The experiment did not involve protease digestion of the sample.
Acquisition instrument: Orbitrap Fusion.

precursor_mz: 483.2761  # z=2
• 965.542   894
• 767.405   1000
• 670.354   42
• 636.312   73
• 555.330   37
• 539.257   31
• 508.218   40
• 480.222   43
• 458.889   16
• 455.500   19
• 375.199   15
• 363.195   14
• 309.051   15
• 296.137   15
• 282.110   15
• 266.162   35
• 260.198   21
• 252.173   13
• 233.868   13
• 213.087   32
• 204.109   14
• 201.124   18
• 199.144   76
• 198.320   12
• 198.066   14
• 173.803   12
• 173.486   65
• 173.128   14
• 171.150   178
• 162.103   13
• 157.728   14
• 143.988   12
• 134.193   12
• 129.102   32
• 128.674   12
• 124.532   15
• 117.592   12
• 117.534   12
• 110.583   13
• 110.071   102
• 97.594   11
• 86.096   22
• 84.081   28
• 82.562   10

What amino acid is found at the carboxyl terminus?
Leucine or isoleucine (L/I)

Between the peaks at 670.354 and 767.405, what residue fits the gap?
The difference is 97.051, which corresponds to proline (P), residue mass 97.053.

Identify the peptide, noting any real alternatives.
VVPDSAHKL - 95%

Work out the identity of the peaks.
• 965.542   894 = p
• 767.405   1000 = y7
• 670.354   42 = y6
• 636.312   73 = internal PDSAHK
• 555.330   37 = y5
• 539.257   31 = unknown
• 508.218   40 = internal PDSAH
• 480.222   43 = unknown
• 458.889   16 = unknown
• 455.500   19 = unknown
• 375.199   15 = y7-H2O++
• 363.195   14 = unknown
• 309.051   15 = unknown
• 296.137   15 = internal SAH
• 282.110   15 = unknown
• 266.162   35 = internal HK
• 260.198   21 = y2
• 252.173   13 = unknown
• 233.868   13 = unknown
• 213.087   32 = internal PD
• 204.109   14 = unknown
• 201.124   18 = unknown
• 199.144   76 = b2
• 198.320   12 = unknown
• 198.066   14 = unknown
• 173.803   12 = unknown
• 173.486   65 = unknown
• 173.128   14 = unknown
• 171.150   178 = a2
• 162.103   13 = unknown
• 157.728   14 = unknown
• 143.988   12 = unknown
• 134.193   12 = unknown
• 129.102   32 = unknown
• 128.674   12 = unknown
• 124.532   15 = unknown
• 117.592   12 = unknown
• 117.534   12 = unknown
• 110.583   13 = unknown
• 110.071   102 = imm(H)
• 97.594   11 = unknown
• 86.096   22 = imm(L/I)
• 84.081   28 = imm(K-NH3)
• 82.562   10 = unknown

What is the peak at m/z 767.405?
That peak, m/z 767.405, is y7: the last 7 residues (PDSAHKL), charge 1+.

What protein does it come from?
Splicing factor U2AF 65 kDa subunit (U2AF2, P26368), residues 253 to 261.

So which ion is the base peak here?
The peak at m/z 767.405 is the ion y7, which here means the last 7 residues (PDSAHKL), charge 1+.